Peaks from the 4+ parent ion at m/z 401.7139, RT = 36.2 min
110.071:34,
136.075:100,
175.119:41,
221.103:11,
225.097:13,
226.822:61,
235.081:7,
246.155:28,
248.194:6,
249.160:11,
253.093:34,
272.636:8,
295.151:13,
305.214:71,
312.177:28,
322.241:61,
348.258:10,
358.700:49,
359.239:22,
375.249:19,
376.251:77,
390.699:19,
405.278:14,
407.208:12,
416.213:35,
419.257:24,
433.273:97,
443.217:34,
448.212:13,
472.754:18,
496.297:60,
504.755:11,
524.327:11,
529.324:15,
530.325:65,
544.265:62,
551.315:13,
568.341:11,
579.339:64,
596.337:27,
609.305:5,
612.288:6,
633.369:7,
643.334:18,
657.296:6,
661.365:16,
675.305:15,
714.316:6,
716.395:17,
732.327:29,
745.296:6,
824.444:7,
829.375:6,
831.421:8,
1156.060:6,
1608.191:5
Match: [TMTpro]-QYLDHM[Oxidation]HIAR (prob. 99%)
Molecular formula: C64[13C]7H111N19[15N]2O19S
Calculated monoisotopic mass: 1602.8261 Da
Share of listed intensity explained: 52%
Bond coverage: 9 of 9
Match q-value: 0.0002
From protein: KAP NTPase domain-containing protein (Bd0194, Q6MR98)
Organism: Bdellovibrio bacteriovorus
Measured neutral mass: 1602.826 Da
Order not shown by the fragments: none
Peak identities:
* 175.119 = y1
* 246.155 = y2
* 359.239 = y3
* 496.297 = y4
* 643.334 = y5
* 390.699 = y6++
* 448.212 = y7++
* 504.755 = y8++
* 433.273 = b1
* 596.337 = b2
* 824.444 = b4
* 579.339 = y5-CH4SO
* 716.395 = y6-CH4SO
* 358.700 = y6-CH4SO++
* 831.421 = y7-CH4SO
* 416.213 = y7-CH4SO++
* 472.754 = y8-CH4SO++
* 405.278 = a1
* 568.341 = a2
* 110.071 = Imm-H
* 136.075 = Imm-Y
* 305.214 = cleaved tag

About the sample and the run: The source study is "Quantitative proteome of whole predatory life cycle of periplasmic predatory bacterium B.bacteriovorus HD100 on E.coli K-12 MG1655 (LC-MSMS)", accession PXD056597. Sampled organism(s): Bdellovibrio bacteriovorus HD100. Recorded for this sample: strain: HD100 and K-12 MG1655; material: cell pellet; genotype: wild type; medium: Ca/HEPES buffer. The digesting enzyme was trypsin. Tandem mass spectra were obtained on Orbitrap Fusion Lumos.